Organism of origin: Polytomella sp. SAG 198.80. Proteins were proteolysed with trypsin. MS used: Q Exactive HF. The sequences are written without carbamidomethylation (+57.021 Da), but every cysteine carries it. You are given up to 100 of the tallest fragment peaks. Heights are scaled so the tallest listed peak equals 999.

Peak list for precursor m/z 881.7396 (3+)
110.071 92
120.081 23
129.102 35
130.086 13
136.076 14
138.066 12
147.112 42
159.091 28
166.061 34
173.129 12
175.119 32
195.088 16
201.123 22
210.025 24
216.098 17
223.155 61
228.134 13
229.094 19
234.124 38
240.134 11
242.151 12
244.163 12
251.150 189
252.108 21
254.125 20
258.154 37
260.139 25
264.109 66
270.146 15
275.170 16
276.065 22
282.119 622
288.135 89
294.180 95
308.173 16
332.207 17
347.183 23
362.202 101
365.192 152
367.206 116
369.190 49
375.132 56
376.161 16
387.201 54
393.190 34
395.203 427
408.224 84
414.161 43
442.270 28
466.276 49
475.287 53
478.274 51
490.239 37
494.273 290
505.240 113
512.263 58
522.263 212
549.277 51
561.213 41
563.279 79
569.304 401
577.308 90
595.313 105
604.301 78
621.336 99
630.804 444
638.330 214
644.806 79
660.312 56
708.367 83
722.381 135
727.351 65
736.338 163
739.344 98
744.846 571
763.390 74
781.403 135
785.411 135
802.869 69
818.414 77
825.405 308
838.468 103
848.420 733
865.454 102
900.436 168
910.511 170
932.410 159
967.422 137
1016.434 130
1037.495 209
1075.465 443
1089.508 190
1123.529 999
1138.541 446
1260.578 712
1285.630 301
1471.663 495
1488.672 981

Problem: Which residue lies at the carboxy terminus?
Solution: Lysine [K].

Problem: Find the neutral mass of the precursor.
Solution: Neutral mass = 3 × (m/z − 1.00728) = 2642.197 Da.

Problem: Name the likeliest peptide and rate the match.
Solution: SGHIVTWVCDPMHGNTETVNNFK, 99%

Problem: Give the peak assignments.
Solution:
110.071 → Imm-H
120.081 → Imm-F
129.102 → y1-H2O
130.086 → y1-NH3
147.112 → y1
159.091 → Imm-W
173.129 → internal-VT-CO
195.088 → internal-GH
201.123 → internal-VT
216.098 → internal-NT
223.155 → internal-HI-CO
229.094 → internal-NN
251.150 → internal-HI
254.125 → a3
260.139 → internal-TW-CO
264.109 → b3-H2O
276.065 → internal-CD
282.119 → b3
288.135 → internal-TW
294.180 → y2
308.173 → internal-GHI
367.206 → a4
369.190 → internal-VTW-H2O
375.132 → internal-VCD
376.161 → internal-NNF
387.201 → internal-VTW
395.203 → b4
408.224 → y3
466.276 → a5
494.273 → b5
505.240 → y4-NH3
522.263 → y4
561.213 → internal-WVCD
577.308 → b6-H2O
595.313 → b6
604.301 → y5-NH3
621.336 → y5
630.804 → y11^2
722.381 → y6
736.338 → y13-NH3^2
744.846 → y13^2
763.390 → b7-H2O
781.403 → b7
1016.434 → y17-NH3^2
1075.465 → y18^2
1123.529 → y10
1260.578 → y11
1471.663 → y13-NH3
1488.672 → y13

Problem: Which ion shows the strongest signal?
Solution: Identity of m/z 1123.529: y10 - the last 10 residues (GNTETVNNFK), charge 1+.

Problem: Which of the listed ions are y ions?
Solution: y1, y2, y3, y4, y5, y6, y10, y11, y13 and y18.

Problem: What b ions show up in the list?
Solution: b3, b4, b5, b6 and b7.

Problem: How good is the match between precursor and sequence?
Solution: A theoretical m/z of 881.7408 puts the error at -1.4 ppm.